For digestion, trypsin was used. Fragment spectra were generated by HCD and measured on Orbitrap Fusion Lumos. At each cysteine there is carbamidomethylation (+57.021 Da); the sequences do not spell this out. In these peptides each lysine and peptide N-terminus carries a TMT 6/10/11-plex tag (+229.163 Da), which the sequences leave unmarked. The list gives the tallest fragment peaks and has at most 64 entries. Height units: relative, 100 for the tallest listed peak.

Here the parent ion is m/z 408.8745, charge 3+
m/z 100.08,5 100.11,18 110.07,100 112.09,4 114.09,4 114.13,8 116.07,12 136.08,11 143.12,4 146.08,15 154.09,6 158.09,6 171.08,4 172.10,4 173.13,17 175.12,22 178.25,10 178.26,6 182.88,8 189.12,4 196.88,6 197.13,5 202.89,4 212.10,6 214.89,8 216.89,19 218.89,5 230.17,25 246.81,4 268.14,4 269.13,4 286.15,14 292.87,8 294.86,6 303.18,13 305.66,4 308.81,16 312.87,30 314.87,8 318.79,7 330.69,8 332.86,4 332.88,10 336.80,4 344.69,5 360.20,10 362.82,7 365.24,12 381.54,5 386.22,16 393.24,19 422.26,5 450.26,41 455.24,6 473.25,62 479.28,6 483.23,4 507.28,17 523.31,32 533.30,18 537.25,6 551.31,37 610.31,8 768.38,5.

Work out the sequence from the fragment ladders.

The precursor, m/z 408.8745 with charge state 3+, has neutral mass 1223.602 Da.

The y-ion series, read from the C-terminus, with a start of 19.018 (water plus a proton):
y1 175.12: +156.10 = R
y2 303.18: +128.06 = Q
y4 537.25: +234.07 = a gap, perhaps M(+15.99) + S
Gap from the last y ion to MH+: 687.36 = a gap of unknown composition

For the b series, read from the N-terminus and start from a proton (1.007):
b1 393.24: +392.23 = Y with the terminal +229.16
b2 450.26: +57.02 = G
b3 551.31: +101.05 = T

b 551.31 plus y 537.25 differs from the neutral mass plus two protons by 137.06 = H

These singly charged ions give only part of the sequence: YGTH{234.07}QR.

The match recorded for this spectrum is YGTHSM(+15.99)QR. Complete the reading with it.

The gap of 234.07 is SM(+15.99), calculated 234.067.
Peptide mass: 1223.592 Da (calculated).

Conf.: 99%
Fragment annotation: 110.07 is Imm-H; 112.09 is Imm-R-NH3; 136.08 is Imm-Y; 158.09 is y1-NH3; 175.12 is y1; 230.17 is whole tag; 269.13 is y4++; 286.15 is y2-NH3; 303.18 is y2; 344.69 is b4++; 365.24 is a1; 386.22 is y3-CH4SO; 393.24 is b1; 422.26 is a2; 450.26 is b2; 473.25 is y4-CH4SO; 523.31 is a3; 533.30 is b3-H2O; 537.25 is y4; 551.31 is b3; 610.31 is y5-CH4SO; 768.38 is y7-CH4SO